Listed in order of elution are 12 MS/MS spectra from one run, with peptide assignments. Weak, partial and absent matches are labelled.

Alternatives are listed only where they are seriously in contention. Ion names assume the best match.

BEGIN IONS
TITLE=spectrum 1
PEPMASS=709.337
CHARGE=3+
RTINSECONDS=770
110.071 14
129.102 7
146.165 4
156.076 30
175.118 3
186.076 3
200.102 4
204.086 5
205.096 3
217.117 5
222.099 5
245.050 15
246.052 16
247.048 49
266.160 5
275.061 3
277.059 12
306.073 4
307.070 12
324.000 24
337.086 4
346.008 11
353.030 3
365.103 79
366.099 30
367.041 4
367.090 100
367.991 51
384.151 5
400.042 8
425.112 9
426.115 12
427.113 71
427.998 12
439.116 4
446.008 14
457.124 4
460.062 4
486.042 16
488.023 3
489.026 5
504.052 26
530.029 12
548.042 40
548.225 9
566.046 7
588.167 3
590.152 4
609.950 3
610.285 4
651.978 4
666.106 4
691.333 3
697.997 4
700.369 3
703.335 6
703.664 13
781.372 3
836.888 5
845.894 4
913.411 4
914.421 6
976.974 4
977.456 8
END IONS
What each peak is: 110.071 [H immonium]; 156.076 [y(1)]; 200.102 [b(2)]; 266.160 [y(2)-H2O]; 609.950 [y(16)^3]; 610.285 [y(16)^3 M+1]; 700.369 [y(6)]; 703.335 [p-H2O^3]; 703.664 [p-NH3^3]; 781.372 [y(14)^2]; 836.888 [y(15)-H2O^2]; 845.894 [y(15)^2]; 914.421 [y(16)^2]; 977.456 [b(18)-NH3^2]
Likeliest peptide: QAVHEATGHKDHDHAAHKH [0.90]
Monoisotopic mass: 2124.9950 Da

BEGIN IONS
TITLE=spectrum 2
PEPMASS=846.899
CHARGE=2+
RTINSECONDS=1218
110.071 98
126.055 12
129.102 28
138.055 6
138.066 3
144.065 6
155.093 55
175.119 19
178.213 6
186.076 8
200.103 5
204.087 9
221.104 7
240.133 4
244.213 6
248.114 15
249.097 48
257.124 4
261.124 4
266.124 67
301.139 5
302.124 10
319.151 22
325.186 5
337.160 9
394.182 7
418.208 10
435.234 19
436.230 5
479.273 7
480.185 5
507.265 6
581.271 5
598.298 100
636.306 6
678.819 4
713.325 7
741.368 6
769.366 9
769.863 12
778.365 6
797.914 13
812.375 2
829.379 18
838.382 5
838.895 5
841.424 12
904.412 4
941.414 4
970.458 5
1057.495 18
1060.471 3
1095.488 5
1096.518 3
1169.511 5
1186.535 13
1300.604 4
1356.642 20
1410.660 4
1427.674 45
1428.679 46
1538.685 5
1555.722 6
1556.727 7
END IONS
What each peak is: 110.071 [H immonium]; 175.119 [y(1)]; 200.103 [QA internal]; 248.114 [b(2)-H2O]; 249.097 [b(2)-NH3]; 257.124 [QAG internal]; 261.124 [YP internal]; 266.124 [b(2)]; 319.151 [b(3)-H2O]; 337.160 [b(3)]; 394.182 [b(4)]; 418.208 [y(3)-NH3]; 435.234 [y(3)]; 479.273 [a(5)]; 507.265 [b(5)]; 581.271 [y(4)-NH3]; 598.298 [y(4)]; 636.306 [b(6)]; 678.819 [y(11)^2]; 713.325 [y(5)]; 769.366 [y(13)-H2O^2]; 769.863 [y(13)-NH3^2]; 778.365 [y(13)^2]; 838.382 [p-NH3^2]; 841.424 [y(6)]; 970.458 [y(7)]; 1057.495 [y(8)]; 1095.488 [b(10)]; 1169.511 [y(9)-NH3]; 1186.535 [y(9)]; 1356.642 [y(11)]; 1410.660 [y(12)-NH3]; 1427.674 [y(12)]; 1428.679 [y(12) M+1]; 1538.685 [y(13)-NH3]; 1555.722 [y(13)]; 1556.727 [y(13) M+1]
Likeliest peptide: HQAGLESEKDYPYR [0.99]
Monoisotopic mass: 1691.7903 Da

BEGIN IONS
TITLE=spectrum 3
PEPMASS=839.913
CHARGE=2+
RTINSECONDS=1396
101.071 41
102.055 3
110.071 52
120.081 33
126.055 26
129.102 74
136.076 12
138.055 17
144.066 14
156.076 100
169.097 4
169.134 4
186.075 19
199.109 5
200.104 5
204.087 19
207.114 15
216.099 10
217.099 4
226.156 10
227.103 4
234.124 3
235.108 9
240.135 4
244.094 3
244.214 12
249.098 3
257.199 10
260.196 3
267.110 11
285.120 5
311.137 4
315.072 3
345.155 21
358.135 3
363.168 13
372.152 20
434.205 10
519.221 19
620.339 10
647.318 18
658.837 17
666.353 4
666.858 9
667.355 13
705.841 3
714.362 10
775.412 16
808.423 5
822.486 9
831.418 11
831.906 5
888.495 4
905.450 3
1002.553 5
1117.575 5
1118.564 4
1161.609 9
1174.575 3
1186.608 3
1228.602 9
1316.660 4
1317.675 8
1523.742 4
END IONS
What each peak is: 101.071 [Q immonium]; 102.055 [E immonium]; 110.071 [H immonium]; 120.081 [F immonium]; 156.076 [y(1)]; 200.104 [QA internal]; 207.114 [a(2)]; 216.099 [SQ internal]; 217.099 [b(2)-H2O]; 235.108 [b(2)]; 244.094 [QD internal]; 257.199 [KK internal]; 267.110 [y(2)-H2O]; 285.120 [y(2)]; 345.155 [b(3)-H2O]; 358.135 [QDN internal]; 363.168 [b(3)]; 372.152 [y(3)]; 434.205 [b(4)]; 519.221 [y(4)]; 647.318 [y(5)]; 658.837 [y(11)^2]; 714.362 [y(12)-NH3^2]; 775.412 [y(6)]; 888.495 [y(7)]; 1002.553 [y(8)]; 1117.575 [y(9)]; 1228.602 [y(10)-NH3]; 1316.660 [y(11)]; 1523.742 [b(13)]
Likeliest peptide: FSQAQDNIKKFSEH [0.99]
Monoisotopic mass: 1677.8111 Da

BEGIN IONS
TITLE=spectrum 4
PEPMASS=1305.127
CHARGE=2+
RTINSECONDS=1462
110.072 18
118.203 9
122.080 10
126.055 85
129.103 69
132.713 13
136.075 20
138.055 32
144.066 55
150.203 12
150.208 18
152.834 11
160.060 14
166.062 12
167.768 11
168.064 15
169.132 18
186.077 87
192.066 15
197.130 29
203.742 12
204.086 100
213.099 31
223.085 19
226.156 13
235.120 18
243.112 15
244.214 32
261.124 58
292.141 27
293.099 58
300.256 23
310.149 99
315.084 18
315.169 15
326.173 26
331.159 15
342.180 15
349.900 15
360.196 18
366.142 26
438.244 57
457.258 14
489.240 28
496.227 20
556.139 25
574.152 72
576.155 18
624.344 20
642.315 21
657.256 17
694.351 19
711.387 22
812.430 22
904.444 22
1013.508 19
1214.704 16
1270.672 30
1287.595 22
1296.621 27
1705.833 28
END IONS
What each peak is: 110.072 [H immonium]; 136.075 [Y immonium]; 213.099 [y(2)]; 243.112 [b(2)-H2O]; 261.124 [b(2)]; 292.141 [y(3)-H2O]; 310.149 [y(3)]; 315.169 [SQV internal]; 326.173 [PVE internal]; 342.180 [b(3)-H2O]; 360.196 [b(3)]; 438.244 [y(4)]; 489.240 [b(4)]; 624.344 [y(6)]; 642.315 [PVETSQ internal]; 694.351 [y(7)-NH3]; 711.387 [y(7)]; 812.430 [y(8)]; 904.444 [b(8)]; 1296.621 [p-NH3^2]; 1705.833 [y(16)]
Likeliest peptide: YPVETSQVSGQYTQTQTSSVKPHG [0.90]
Monoisotopic mass: 2608.2405 Da

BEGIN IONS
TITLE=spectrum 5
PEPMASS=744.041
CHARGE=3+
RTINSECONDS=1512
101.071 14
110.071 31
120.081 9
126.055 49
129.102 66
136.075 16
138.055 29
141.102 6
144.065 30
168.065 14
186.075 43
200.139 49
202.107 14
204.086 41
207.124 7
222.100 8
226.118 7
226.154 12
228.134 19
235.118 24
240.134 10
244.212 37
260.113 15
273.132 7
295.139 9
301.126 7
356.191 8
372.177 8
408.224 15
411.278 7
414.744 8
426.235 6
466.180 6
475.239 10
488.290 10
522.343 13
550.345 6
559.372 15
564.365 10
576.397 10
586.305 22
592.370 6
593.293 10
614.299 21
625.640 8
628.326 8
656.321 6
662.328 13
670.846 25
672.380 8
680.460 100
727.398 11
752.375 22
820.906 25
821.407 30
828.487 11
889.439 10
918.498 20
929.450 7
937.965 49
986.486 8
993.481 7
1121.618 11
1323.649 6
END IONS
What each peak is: 101.071 [Q immonium]; 110.071 [H immonium]; 120.081 [F immonium]; 136.075 [Y immonium]; 200.139 [a(2)]; 228.134 [b(2)]; 356.191 [b(3)]; 372.177 [PHH internal]; 414.744 [y(7)^2]; 625.640 [y(15)^3]; 662.328 [y(11)-NH3^2]; 670.846 [y(11)^2]; 672.380 [y(6)]; 752.375 [y(12)^2]; 820.906 [y(13)^2]; 821.407 [y(13)^2 M+1]; 828.487 [y(7)]; 889.439 [y(14)^2]; 929.450 [y(15)-NH3^2]; 937.965 [y(15)^2]; 993.481 [y(16)-NH3^2]; 1323.649 [y(11)-NH3]
Likeliest peptide: NIQPHHYPHYDRPFPRVG [0.90]
Monoisotopic mass: 2229.0980 Da

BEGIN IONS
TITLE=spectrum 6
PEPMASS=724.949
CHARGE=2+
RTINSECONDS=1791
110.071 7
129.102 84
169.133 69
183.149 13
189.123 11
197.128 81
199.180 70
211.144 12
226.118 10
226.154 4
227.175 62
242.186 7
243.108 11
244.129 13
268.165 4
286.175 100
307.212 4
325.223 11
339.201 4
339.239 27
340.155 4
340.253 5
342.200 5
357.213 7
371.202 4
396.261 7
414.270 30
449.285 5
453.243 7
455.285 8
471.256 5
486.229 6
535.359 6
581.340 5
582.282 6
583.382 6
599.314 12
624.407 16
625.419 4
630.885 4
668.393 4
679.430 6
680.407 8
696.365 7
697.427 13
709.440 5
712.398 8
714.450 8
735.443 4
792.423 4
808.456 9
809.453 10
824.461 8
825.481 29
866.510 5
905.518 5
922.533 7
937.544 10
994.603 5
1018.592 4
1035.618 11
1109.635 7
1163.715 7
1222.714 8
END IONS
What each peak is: 169.133 [PV-CO internal]; 183.149 [PI-CO internal]; 189.123 [y(2)]; 197.128 [PV internal]; 199.180 [a(2)]; 211.144 [PI internal]; 226.118 [QP internal]; 226.154 [KP internal]; 227.175 [b(2)]; 242.186 [IK internal]; 243.108 [NQ internal]; 244.129 [DK internal]; 268.165 [y(3)-H2O]; 286.175 [y(3)]; 325.223 [KPV internal]; 339.201 [QPI internal]; 339.239 [PIK internal]; 342.200 [LLD internal]; 357.213 [LDK internal]; 371.202 [KNQ internal]; 396.261 [y(4)-H2O]; 414.270 [y(4)]; 453.243 [NQPI internal]; 455.285 [b(4)]; 471.256 [LDKN internal]; 486.229 [DKNQ internal]; 535.359 [PIKPV internal]; 583.382 [b(5)]; 624.407 [y(6)]; 630.885 [b(11)^2]; 697.427 [b(6)]; 735.443 [y(7)-NH3]; 808.456 [b(7)-NH3]; 825.481 [b(7)]; 866.510 [y(8)]; 922.533 [b(8)]; 994.603 [y(9)]; 1018.592 [b(9)-NH3]; 1035.618 [b(9)]; 1109.635 [y(10)]; 1163.715 [b(10)]; 1222.714 [y(11)]
Likeliest peptide: ILLDKNQPIKPVA [0.99]
Monoisotopic mass: 1447.8762 Da

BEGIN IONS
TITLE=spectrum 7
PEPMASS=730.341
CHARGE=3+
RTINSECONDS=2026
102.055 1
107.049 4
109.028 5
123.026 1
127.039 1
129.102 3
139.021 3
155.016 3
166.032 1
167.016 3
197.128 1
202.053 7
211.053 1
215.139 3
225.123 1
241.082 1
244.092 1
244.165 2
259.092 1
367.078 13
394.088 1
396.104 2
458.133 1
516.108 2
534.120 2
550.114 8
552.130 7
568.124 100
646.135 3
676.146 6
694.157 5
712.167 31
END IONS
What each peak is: 102.055 [a(1)]; 129.102 [y(1)-H2O]; 215.139 [a(2)]; 225.123 [b(2)-H2O]
Likeliest peptide: ELGGEEEEEGVDLEELERK [0.60]

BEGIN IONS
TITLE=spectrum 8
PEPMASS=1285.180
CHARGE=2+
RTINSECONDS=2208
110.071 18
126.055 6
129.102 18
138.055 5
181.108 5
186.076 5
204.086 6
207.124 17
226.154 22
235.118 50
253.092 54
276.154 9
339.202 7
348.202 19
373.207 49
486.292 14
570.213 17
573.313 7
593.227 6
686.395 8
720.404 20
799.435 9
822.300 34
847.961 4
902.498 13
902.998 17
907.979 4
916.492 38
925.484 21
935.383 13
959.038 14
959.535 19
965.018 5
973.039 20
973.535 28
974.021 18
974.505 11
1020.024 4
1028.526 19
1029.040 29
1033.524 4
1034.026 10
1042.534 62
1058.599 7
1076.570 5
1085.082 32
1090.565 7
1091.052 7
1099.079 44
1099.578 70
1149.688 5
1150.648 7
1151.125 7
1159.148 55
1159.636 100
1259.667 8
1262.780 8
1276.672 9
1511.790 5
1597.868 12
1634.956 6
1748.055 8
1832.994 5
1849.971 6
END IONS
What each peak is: 110.071 [H immonium]; 207.124 [PH-CO internal]; 226.154 [PK internal]; 235.118 [PH internal]; 253.092 [b(2)]; 276.154 [y(2)]; 339.202 [PIQ internal]; 348.202 [PHI internal]; 373.207 [y(3)]; 486.292 [y(4)]; 570.213 [PNEND internal]; 573.313 [PIQPH internal]; 593.227 [b(5)]; 686.395 [PIQPHI internal]; 720.404 [y(6)]; 822.300 [b(7)]; 925.484 [b(16)^2]; 935.383 [b(8)]; 974.021 [b(17)^2]; 1033.524 [b(18)-H2O^2]; 1034.026 [b(18)-NH3^2]; 1042.534 [b(18)^2]; 1058.599 [y(9)]; 1090.565 [b(19)-NH3^2]; 1099.079 [b(19)^2]; 1099.578 [b(19)^2 M+1]; 1159.148 [y(20)^2]; 1276.672 [p-NH3^2]; 1634.956 [y(14)]; 1748.055 [y(15)]; 1849.971 [b(16)]
Likeliest peptide: HDPNENDLPIRPIPIQPHIPKE [0.90]
Monoisotopic mass: 2568.3449 Da

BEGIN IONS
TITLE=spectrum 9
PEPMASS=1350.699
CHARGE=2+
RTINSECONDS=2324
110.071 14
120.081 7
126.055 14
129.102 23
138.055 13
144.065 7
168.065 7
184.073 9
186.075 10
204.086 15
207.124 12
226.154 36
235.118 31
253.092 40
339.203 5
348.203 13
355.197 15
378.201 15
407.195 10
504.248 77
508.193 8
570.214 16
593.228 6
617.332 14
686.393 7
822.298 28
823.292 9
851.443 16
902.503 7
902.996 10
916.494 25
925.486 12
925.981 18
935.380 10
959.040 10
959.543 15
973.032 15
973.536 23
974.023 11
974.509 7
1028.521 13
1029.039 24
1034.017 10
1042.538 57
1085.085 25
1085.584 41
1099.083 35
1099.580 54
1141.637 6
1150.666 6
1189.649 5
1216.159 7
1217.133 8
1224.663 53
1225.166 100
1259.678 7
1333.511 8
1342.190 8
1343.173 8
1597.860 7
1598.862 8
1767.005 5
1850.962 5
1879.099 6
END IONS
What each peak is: 110.071 [H immonium]; 253.092 [b(2)]; 339.203 [PIQ internal]; 348.203 [PHI internal]; 355.197 [PKE internal]; 407.195 [y(3)]; 504.248 [y(4)]; 570.214 [PNEND internal]; 593.228 [b(5)]; 617.332 [y(5)]; 686.393 [PIQPHI internal]; 822.298 [b(7)]; 851.443 [y(7)]; 925.486 [b(16)^2]; 925.981 [b(16)^2 M+1]; 935.380 [b(8)]; 1034.017 [b(18)-NH3^2]; 1042.538 [b(18)^2]; 1099.083 [b(19)^2]; 1099.580 [b(19)^2 M+1]; 1189.649 [y(10)]; 1216.159 [y(21)-NH3^2]; 1224.663 [y(21)^2]; 1225.166 [y(21)^2 M+1]; 1342.190 [p-NH3^2]; 1879.099 [y(16)]
Likeliest peptide: HDPNENDLPIRPIPIQPHIPKEM [0.90]
Monoisotopic mass: 2699.3854 Da

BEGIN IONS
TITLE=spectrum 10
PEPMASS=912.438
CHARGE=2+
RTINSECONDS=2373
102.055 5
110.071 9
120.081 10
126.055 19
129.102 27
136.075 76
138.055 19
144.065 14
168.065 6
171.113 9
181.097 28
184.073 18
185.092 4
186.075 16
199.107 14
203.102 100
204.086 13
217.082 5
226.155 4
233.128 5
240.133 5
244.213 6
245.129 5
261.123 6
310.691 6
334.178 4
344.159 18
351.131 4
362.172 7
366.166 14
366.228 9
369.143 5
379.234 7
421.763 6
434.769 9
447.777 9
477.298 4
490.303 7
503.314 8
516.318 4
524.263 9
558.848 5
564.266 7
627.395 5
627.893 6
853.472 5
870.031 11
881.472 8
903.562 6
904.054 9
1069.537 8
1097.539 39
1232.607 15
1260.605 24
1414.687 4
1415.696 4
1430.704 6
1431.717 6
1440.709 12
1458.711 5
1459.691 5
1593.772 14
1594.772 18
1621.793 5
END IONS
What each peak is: 102.055 [E immonium]; 120.081 [F immonium]; 136.075 [Y immonium]; 171.113 [PT-CO internal]; 181.097 [PT-H2O internal]; 185.092 [y(2)-H2O]; 199.107 [PT internal]; 203.102 [y(2)]; 217.082 [SE internal]; 233.128 [YP-CO internal]; 245.129 [PF internal]; 261.123 [YP internal]; 344.159 [YPT-H2O internal]; 362.172 [YPT internal]; 366.166 [y(3)]; 524.263 [b(4)]; 564.266 [y(5)]; 853.472 [a(7)]; 881.472 [b(7)]; 1097.539 [b(9)]; 1232.607 [a(10)]; 1260.605 [b(10)]; 1430.704 [a(12)]; 1431.717 [a(12) M+1]; 1440.709 [b(12)-H2O]; 1458.711 [b(12)]; 1593.772 [a(13)]; 1594.772 [a(13) M+1]; 1621.793 [b(13)]
Likeliest peptide: GFYRPFISEYPTYPS [0.90]
Monoisotopic mass: 1822.8566 Da

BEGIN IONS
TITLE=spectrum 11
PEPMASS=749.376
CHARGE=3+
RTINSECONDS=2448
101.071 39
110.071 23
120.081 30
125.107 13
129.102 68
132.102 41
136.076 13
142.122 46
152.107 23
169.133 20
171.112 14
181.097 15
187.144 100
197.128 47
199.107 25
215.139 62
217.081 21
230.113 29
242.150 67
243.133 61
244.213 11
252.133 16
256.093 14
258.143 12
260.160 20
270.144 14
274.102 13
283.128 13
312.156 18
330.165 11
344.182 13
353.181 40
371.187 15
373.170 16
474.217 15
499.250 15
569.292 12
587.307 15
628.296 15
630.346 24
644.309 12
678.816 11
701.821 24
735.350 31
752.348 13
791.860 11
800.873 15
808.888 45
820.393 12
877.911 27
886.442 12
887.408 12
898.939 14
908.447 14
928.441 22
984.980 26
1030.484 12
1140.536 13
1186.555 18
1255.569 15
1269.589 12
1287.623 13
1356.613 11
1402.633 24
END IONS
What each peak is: 101.071 [Q immonium]; 110.071 [H immonium]; 120.081 [F immonium]; 132.102 [y(1)]; 171.112 [PT-CO internal]; 181.097 [PT-H2O internal]; 187.144 [a(2)]; 197.128 [b(2)-H2O]; 199.107 [PT internal]; 215.139 [b(2)]; 217.081 [TD internal]; 230.113 [TQ internal]; 242.150 [y(2)-H2O]; 243.133 [y(2)-NH3]; 252.133 [PTA-H2O internal]; 256.093 [DTG-H2O internal]; 258.143 [TGV internal]; 260.160 [y(2)]; 270.144 [PTA internal]; 274.102 [DTG internal]; 312.156 [b(3)-H2O]; 330.165 [b(3)]; 344.182 [y(3)-NH3]; 373.170 [DTGV internal]; 499.250 [PTATQ internal]; 569.292 [b(6)-H2O]; 587.307 [b(6)]; 630.346 [y(6)]; 735.350 [b(13)^2]; 808.888 [b(14)^2]; 898.939 [b(16)-H2O^2]; 908.447 [y(16)^2]; 984.980 [b(18)-H2O^2]
Likeliest peptide: LTDTGVLEMSRHEFPTATQL [0.90]
Monoisotopic mass: 2245.1049 Da

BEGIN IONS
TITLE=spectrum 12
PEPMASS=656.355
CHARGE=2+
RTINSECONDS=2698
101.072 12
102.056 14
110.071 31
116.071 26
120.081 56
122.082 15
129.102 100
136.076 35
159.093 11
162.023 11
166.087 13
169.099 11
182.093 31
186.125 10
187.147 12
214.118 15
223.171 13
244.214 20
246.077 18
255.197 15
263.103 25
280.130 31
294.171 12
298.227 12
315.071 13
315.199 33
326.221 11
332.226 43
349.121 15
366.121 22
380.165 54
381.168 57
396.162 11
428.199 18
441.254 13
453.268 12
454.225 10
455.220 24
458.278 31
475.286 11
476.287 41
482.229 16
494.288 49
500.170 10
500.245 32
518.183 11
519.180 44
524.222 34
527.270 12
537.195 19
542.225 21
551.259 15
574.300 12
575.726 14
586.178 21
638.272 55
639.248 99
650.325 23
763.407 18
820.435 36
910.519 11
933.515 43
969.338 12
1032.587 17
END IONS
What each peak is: 101.072 [Q immonium]; 102.056 [E immonium]; 110.071 [H immonium]; 120.081 [F immonium]; 129.102 [a(2)]; 166.087 [y(1)]; 263.103 [y(2)-NH3]; 280.130 [y(2)]; 551.259 [b(5)]; 650.325 [b(6)]; 763.407 [b(7)]; 820.435 [b(8)]; 933.515 [b(9)]; 1032.587 [b(10)]
Likeliest peptide: VGEHQVLGLVNF [0.99]
Monoisotopic mass: 1310.6983 Da

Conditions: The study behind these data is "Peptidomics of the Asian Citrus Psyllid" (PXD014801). Sample origin: Diaphorina citri. No protease was used to prepare these peptides. The mass spectrometer was Orbitrap Fusion Lumos.